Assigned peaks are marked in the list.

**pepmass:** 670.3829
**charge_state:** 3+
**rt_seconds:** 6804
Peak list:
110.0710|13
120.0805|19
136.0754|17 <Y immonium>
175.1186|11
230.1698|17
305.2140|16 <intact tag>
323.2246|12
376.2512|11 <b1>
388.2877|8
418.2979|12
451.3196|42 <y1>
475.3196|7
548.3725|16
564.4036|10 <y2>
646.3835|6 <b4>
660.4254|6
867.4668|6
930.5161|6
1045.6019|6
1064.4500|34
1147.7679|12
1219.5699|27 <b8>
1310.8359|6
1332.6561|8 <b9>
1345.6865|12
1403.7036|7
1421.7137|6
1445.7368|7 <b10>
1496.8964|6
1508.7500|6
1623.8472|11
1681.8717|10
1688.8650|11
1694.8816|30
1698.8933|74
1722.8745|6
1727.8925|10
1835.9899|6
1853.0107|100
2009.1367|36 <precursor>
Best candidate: [+304.2071]-AAAQC[+57.0215]YIDLIIK[+304.2071], carrying a sodium ion in place of a proton (+21.982 Da) at an undetermined site (fairly confident)
Source protein: Coatomer subunit beta (Copb1, Q9JIF7) | Residues: 280-291 | Organism: Mus musculus | Observed mass: 2008.127 Da

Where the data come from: Taxonomy: Mus musculus. enzyme=trypsin. What were the spectra measured on? Orbitrap Fusion Lumos.